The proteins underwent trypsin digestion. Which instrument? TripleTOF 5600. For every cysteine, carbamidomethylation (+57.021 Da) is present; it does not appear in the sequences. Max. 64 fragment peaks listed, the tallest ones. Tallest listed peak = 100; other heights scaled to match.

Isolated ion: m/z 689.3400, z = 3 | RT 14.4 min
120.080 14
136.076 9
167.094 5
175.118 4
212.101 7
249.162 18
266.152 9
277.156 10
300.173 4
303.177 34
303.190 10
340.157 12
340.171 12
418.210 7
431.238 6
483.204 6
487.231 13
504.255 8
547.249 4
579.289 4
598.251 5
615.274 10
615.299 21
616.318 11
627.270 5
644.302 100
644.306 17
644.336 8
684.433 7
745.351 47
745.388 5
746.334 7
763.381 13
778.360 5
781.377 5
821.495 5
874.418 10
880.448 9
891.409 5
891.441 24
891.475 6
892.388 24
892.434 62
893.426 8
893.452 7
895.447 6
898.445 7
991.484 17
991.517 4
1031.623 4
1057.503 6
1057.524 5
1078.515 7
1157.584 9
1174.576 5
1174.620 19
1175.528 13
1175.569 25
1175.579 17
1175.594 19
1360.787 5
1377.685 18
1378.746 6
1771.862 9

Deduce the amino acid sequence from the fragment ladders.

At charge 3+, a precursor m/z of 689.3400 gives a neutral mass of 2064.998 Da.

The y ladder begins at 19.018 (water plus a proton) and is read from the C-terminus:
y1 175.118: +156.100 = R
y2 303.177: +128.059 = Q
y3 418.210: +115.033 = D
y4 547.249: +129.039 = E
y5 644.302: +97.053 = P
y6 745.351: +101.049 = T
y8 991.484: +246.133 = a gap that fits F + V (order open)
y9 1078.515: +87.031 = S
y10 1175.569: +97.054 = P
How far from the last y ion to MH+? 890.44 = a gap that this step does not resolve

b series, reading in from the N-terminus, initial value a proton (1.007):
b2 277.156: +276.149 = a gap that fits L/I + Y (order open)
b? 616.318: +339.162 = a gap that this step does not resolve
b? 763.381: +147.063 = F
b? 891.441: +128.060 = Q
b? 1174.576: +283.135 = a gap that fits P + W (order open)

Given the precursor mass, the b ion at 1174.576 and the y ion at 991.484 break bonds that are 99.05 apart: V
Given the precursor mass, the b ion at 1174.576 and the y ion at 745.351 break bonds that are 147.09 apart: F

That gives [276.149][339.162]FQPSVFTPEDQR; these steps do not settle the rest.

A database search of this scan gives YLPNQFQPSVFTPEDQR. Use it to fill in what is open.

276.149 = YL (calculated 276.147)
339.162 = PNQ (calculated 339.154)
Calculated mass 2064.991 Da; observed 2064.998 Da.

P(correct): 0.99
Identified fragments: [(175.12, "y_1"), (303.18, "y_2"), (418.21, "y_3"), (547.25, "y_4"), (644.30, "y_5"), (745.35, "y_6"), (991.48, "y_8"), (1078.52, "y_9"), (1175.57, "y_10"), (277.16, "b_2"), (616.32, "b_5"), (763.38, "b_6"), (891.44, "b_7"), (1174.58, "b_10"), (627.27, "y_5-17"), (487.23, "y_8-18^2"), (579.29, "y_10-18^2"), (781.38, "y_13-17^2"), (1771.86, "y_15-18"), (874.42, "b_7-17"), (1057.50, "b_9-18"), (1157.58, "b_10-17"), (249.16, "a_2"), (120.08, "imm F"), (136.08, "imm Y")]